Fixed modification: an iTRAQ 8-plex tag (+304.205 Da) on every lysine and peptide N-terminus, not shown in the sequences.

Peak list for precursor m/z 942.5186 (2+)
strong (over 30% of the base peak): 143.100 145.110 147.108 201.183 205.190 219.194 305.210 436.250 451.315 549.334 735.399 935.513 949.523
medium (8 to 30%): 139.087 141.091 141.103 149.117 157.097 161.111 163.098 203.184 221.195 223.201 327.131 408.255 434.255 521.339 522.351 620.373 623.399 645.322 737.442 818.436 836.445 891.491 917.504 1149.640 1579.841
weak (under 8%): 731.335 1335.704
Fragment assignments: 451.315 = y1; 522.351 = y2; 623.399 = y3; 737.442 = y4; 949.523 = y6; 1149.640 = y8; 1335.704 = y10; 436.250 = b1; 549.334 = b2; 620.373 = b3; 735.399 = b4; 836.445 = b5; 935.513 = b6; 818.436 = b5-18; 917.504 = b6-18; 408.255 = a1; 521.339 = a2; 327.131 = int PDN; 305.210 = cleaved tag
Possible identities:
* MIADTVPDNTAK, probability 0.99
Molecular formula: C67[13C]14H138N20[15N]2O26S | Precursor error: -3.0 ppm | Share of listed intensity explained: 53% | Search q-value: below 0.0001

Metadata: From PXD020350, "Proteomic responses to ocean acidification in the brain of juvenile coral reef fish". The sample was taken from Acanthochromis polyacanthus. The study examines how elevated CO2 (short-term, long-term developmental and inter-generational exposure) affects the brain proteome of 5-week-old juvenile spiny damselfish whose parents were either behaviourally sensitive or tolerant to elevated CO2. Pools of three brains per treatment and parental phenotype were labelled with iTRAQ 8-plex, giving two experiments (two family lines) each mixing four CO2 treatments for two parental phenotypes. Sample conditions: material: whole brain; time: juvenile, 5 weeks old; extract: protein, tryptic peptides, SCX fractionated; mixed channels: control and elevated CO2 (short-term, long-term, inter-generational) for sensitive and tolerant parental phenotypes. Digest: trypsin. The instrument was Q Exactive HF.